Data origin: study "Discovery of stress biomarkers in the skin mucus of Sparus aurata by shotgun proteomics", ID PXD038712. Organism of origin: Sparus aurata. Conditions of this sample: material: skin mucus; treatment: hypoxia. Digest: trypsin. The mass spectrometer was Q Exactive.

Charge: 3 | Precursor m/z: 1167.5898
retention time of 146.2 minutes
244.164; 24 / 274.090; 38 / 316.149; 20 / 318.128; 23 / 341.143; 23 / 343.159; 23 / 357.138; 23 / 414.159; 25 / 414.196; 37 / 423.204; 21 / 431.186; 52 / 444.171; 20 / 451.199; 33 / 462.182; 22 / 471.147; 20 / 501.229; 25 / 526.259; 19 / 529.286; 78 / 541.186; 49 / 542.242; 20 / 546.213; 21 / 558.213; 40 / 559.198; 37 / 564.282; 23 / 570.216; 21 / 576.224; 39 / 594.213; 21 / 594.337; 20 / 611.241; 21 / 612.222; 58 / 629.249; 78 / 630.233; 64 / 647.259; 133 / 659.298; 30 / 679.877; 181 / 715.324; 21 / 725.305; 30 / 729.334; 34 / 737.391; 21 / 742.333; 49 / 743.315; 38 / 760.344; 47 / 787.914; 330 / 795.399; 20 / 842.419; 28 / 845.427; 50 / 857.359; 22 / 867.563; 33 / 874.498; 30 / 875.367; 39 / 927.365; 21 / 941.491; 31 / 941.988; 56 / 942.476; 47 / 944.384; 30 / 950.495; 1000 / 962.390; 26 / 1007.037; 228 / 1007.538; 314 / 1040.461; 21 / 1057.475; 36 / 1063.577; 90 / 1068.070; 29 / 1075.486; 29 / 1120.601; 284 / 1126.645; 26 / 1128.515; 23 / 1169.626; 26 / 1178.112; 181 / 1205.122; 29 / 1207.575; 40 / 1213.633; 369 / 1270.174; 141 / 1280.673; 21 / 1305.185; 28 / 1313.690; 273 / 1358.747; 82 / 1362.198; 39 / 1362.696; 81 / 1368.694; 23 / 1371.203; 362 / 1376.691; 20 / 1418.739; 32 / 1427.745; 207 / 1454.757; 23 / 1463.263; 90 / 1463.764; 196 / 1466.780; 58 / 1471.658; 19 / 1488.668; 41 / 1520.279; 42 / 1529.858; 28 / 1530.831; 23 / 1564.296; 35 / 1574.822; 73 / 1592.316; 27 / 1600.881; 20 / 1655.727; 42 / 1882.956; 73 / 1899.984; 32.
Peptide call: TDTGSNALDSLADNIIPIDTDATSLSTLRPWAR
Match probability: 99%
Mods: none
Chemical formula: C149H242N42O55
Theoretical neutral mass: 3499.7431 Da
Precursor error: +1.3 ppm
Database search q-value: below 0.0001
Protein match: Zinc finger protein 185 with LIM domain (znf185, A0A671VRK1)
Protein positions: 869-901
Organism: Sparus aurata
Ion assignments: 316.149 -> int(LDS), 318.128 -> b3, 343.159 -> int(DNI), 357.138 -> b4-H2O, 414.196 -> int(NALD), 444.171 -> b5-H2O, 462.182 -> b5, 529.286 -> y4, 542.242 -> int(PIDTD), 558.213 -> b6-H2O, 559.198 -> b6-NH3, 576.224 -> b6, 629.249 -> b7-H2O, 630.233 -> b7-NH3, 647.259 -> b7, 679.877 -> y12++, 737.391 -> y13++, 742.333 -> b8-H2O, 743.315 -> b8-NH3, 760.344 -> b8, 787.914 -> y14++, 845.427 -> y15++, 857.359 -> b9-H2O, 875.367 -> b9, 941.491 -> y17-H2O++, 941.988 -> y17-NH3++, 944.384 -> b10-H2O, 950.495 -> y17++, 1007.037 -> y18++, 1007.538 -> y18++ iso1, 1057.475 -> b11-H2O, 1063.577 -> y19++, 1075.486 -> b11, 1120.601 -> y20++, 1128.515 -> b12-H2O, 1178.112 -> y21++, 1205.122 -> y22-NH3++, 1213.633 -> y22++, 1270.174 -> y23++, 1305.185 -> y24-NH3++, 1313.690 -> y24++, 1358.747 -> y12, 1362.198 -> y25-H2O++, 1362.696 -> y25-NH3++, 1371.203 -> y25++, 1418.739 -> y26-H2O++, 1427.745 -> y26++, 1454.757 -> y27-NH3++, 1463.263 -> y27++, 1463.764 -> y27++ iso1, 1471.658 -> b15-NH3, 1488.668 -> b15, 1520.279 -> y28++, 1574.822 -> y14, 1592.316 -> y30++, 1882.956 -> y17-NH3, 1899.984 -> y17